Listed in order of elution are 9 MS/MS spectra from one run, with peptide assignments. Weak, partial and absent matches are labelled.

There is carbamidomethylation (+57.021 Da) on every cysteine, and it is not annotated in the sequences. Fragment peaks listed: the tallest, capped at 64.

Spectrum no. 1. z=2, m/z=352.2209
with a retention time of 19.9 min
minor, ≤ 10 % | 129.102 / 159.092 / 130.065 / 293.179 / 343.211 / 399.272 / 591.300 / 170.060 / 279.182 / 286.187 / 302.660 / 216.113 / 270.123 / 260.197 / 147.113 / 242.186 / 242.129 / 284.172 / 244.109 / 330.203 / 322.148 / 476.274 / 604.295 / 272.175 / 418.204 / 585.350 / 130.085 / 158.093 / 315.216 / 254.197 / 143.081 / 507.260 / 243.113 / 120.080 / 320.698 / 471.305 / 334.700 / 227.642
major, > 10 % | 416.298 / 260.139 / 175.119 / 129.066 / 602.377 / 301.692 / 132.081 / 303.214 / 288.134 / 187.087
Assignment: no peptide assigned

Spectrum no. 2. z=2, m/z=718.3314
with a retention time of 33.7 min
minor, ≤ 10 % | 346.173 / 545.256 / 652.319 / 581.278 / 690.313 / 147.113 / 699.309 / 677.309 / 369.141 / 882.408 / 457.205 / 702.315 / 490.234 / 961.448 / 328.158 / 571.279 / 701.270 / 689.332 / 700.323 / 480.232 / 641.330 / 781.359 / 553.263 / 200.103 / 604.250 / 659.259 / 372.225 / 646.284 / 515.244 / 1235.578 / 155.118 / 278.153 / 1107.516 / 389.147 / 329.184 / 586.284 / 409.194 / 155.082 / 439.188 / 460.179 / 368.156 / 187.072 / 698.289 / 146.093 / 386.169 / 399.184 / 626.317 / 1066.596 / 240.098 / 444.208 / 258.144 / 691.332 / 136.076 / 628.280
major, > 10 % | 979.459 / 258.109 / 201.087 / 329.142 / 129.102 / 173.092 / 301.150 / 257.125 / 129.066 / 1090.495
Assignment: AEGAQPTEATAMMK [almost certain]
Interpreted peaks: 147.113 = y1, 278.153 = y2, 409.194 = y3, 480.232 = y4, 581.278 = y5, 652.319 = y6, 781.359 = y7, 882.408 = y8, 979.459 = y9, 490.234 = y9++, 1107.516 = y10, 1235.578 = y12, 201.087 = b2, 258.109 = b3, 329.142 = b4, 457.205 = b5, 129.102 = y1-H2O, 961.448 = y9-H2O, 1090.495 = y10-NH3, 545.256 = y10-H2O++, 240.098 = b3-H2O, 173.092 = a2, 301.150 = a4, 129.066 = internal-GA, 187.072 = internal-EG, 200.103 = internal-AQ, 257.125 = internal-GAQ, 386.169 = internal-EGAQ

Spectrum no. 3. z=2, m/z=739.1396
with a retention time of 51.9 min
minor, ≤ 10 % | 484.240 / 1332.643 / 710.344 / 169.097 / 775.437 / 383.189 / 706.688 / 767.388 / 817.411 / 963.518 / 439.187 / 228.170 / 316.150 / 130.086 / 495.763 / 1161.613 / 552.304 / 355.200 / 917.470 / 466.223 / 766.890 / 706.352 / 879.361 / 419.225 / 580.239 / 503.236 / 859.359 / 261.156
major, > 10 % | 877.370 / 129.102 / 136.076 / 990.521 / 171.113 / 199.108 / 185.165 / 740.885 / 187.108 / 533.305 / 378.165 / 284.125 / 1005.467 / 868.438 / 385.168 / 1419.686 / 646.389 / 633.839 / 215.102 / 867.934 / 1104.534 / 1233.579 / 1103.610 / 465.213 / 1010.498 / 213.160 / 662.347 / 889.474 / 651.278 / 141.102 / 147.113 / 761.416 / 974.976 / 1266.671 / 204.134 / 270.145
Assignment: unknown
A peptide near this m/z would explain some peaks: TPADVTTLSVEVKPEADCTGK (3+, m/z 740.03): 147.113 = y1, 199.108 = b2, 204.134 = y2, 270.145 = b3, 465.213 = y4, 484.240 = b5, 580.239 = y5, 651.278 = y6, 877.370 = y8, 1005.467 = y9, 1104.534 = y10, 1233.579 = y11, 1332.643 = y12, 1419.686 = y13

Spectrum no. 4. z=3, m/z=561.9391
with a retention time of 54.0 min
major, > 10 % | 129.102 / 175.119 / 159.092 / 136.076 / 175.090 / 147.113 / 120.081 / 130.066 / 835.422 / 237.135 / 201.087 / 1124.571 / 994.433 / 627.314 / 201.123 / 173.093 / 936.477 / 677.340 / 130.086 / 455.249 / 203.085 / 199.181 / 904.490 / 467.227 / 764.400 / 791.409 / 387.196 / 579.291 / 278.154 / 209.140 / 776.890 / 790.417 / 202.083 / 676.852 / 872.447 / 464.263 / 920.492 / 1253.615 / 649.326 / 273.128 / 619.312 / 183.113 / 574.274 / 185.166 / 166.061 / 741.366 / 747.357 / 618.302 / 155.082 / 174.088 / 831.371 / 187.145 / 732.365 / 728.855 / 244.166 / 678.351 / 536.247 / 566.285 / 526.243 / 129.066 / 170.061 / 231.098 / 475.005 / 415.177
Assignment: none found

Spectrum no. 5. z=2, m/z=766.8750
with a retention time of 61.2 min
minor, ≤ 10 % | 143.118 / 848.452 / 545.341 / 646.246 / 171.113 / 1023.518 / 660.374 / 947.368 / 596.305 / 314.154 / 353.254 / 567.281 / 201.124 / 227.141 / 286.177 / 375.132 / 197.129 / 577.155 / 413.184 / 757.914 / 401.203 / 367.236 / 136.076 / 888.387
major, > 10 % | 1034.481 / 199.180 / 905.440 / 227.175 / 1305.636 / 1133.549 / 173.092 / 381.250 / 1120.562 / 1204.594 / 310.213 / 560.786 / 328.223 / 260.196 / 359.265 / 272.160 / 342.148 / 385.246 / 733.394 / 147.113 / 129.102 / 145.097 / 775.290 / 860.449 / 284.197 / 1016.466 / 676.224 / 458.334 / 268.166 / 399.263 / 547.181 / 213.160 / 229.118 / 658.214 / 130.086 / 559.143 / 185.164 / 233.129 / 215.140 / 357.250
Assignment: (pyro)-QMVAPYAEDLREK [highly likely]
Interpreted peaks: 147.113 = y1, 545.341 = y4, 660.374 = y5, 860.449 = y7, 1023.518 = y8, 1120.562 = y9, 560.786 = y9++, 596.305 = y10++, 342.148 = b3, 413.184 = b4, 129.102 = y1-H2O, 130.086 = y1-NH3, 314.154 = a3, 136.076 = imm(Y)
Probably mixed in: ILTAVEGDCDVVLK (2+, m/z 766.40): 227.175 = b2, 260.196 = y2, 328.223 = b3, 359.265 = y3, 399.263 = b4, 458.334 = y4, 733.394 = y6, 905.440 = y8, 1034.481 = y9, 1133.549 = y10, 1204.594 = y11, 1305.636 = y12

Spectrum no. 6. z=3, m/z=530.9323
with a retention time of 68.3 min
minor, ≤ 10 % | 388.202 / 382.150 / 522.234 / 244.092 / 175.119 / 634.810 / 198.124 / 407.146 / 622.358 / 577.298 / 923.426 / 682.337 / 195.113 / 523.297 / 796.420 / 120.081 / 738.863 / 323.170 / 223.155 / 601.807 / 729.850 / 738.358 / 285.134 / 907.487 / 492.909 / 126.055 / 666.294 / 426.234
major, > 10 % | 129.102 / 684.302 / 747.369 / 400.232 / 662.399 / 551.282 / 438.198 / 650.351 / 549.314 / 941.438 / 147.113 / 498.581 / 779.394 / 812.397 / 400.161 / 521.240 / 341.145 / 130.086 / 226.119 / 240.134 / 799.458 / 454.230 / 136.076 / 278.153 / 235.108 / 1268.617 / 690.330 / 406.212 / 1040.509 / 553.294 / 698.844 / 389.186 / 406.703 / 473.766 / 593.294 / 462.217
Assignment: no confident match

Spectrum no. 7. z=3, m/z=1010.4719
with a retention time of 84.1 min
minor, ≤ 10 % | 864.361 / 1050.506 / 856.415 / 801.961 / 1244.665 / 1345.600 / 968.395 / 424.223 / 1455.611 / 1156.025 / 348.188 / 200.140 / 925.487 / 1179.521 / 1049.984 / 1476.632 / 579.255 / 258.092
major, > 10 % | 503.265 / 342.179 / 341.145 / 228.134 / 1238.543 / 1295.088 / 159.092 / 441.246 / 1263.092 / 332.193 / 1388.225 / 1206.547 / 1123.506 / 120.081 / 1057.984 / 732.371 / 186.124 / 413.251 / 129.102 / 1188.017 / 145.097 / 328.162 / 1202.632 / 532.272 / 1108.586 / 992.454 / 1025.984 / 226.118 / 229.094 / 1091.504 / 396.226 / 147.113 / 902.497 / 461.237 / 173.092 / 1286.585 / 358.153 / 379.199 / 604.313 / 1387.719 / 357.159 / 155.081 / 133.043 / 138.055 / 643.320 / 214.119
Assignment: LNNVLTEMGMTDM(ox)FGDRADLSGIAEGQK [less likely] or LNNVLTEM(ox)GMTDMFGDRADLSGIAEGQK [less likely] or LNNVLTEMGM(ox)TDMFGDRADLSGIAEGQK [less likely]
Localization is not certain.
Interpreted peaks (first sequence): 147.113 = y1, 332.193 = y3, 461.237 = y4, 532.272 = y5, 902.497 = y9, 1244.665 = y12, 1057.984 = y20++, 1123.506 = y21++, 1188.017 = y22++, 1238.543 = y23++, 1295.088 = y24++, 228.134 = b2, 342.179 = b3, 441.246 = b4, 129.102 = y1-H2O, 1025.984 = y20-CH4SO++, 1091.504 = y21-CH4SO++, 1156.025 = y22-CH4SO++, 1179.521 = y22-NH3++, 1206.547 = y23-CH4SO++, 1263.092 = y24-CH4SO++, 1286.585 = y24-NH3++, 424.223 = b4-NH3, 200.140 = a2, 413.251 = a4, 328.162 = internal-NNV, 120.081 = imm(F)

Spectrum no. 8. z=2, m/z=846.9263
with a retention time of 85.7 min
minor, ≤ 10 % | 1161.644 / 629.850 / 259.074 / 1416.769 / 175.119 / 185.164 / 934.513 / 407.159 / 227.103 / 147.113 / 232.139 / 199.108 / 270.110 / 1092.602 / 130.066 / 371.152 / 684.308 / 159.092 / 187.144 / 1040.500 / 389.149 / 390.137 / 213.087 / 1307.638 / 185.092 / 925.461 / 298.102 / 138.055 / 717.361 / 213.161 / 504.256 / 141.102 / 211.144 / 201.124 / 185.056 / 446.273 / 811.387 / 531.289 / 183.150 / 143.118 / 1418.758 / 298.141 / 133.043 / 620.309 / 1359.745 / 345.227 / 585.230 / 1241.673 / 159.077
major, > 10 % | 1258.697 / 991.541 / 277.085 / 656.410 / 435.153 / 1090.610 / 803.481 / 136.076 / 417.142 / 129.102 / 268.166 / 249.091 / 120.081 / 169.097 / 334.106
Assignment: M(ox)EGTPAVGMFPLTLGR [almost certain]
Interpreted peaks: 175.119 = y1, 232.139 = y2, 345.227 = y3, 446.273 = y4, 656.410 = y6, 803.481 = y7, 934.513 = y8, 991.541 = y9, 1090.610 = y10, 1161.644 = y11, 1258.697 = y12, 629.850 = y12++, 1359.745 = y13, 1416.769 = y14, 277.085 = b2, 334.106 = b3, 435.153 = b4, 1241.673 = y12-NH3, 213.087 = b2-CH4SO, 259.074 = b2-H2O, 270.110 = b3-CH4SO, 417.142 = b4-H2O, 585.230 = b6-H2O, 684.308 = b7-H2O, 249.091 = a2, 407.159 = a4, 141.102 = internal-PA-CO, 159.077 = internal-GT, 169.097 = internal-PA, 183.150 = internal-PL-CO, 199.108 = internal-TP, 211.144 = internal-PL, 268.166 = internal-PAV, 120.081 = imm(F)

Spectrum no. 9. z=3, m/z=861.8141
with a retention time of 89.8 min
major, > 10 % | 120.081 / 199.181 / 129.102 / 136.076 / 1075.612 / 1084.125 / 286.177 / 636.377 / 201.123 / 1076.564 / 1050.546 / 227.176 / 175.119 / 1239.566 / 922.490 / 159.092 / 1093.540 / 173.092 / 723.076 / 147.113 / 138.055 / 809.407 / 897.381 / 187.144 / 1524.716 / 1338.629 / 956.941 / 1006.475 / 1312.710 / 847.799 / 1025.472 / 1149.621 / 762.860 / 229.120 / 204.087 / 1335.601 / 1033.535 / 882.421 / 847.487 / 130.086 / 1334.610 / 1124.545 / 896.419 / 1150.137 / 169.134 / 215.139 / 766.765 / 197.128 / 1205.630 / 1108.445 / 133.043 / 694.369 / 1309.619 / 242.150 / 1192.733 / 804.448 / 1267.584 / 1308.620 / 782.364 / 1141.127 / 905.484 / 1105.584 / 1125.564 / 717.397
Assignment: not identified

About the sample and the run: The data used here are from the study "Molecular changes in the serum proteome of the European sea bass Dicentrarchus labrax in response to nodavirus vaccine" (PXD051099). Sample origin: Dicentrarchus labrax. Experimental condition: material: blood serum. The digest was prepared with trypsin. MS/MS acquired on Orbitrap Exploris 480.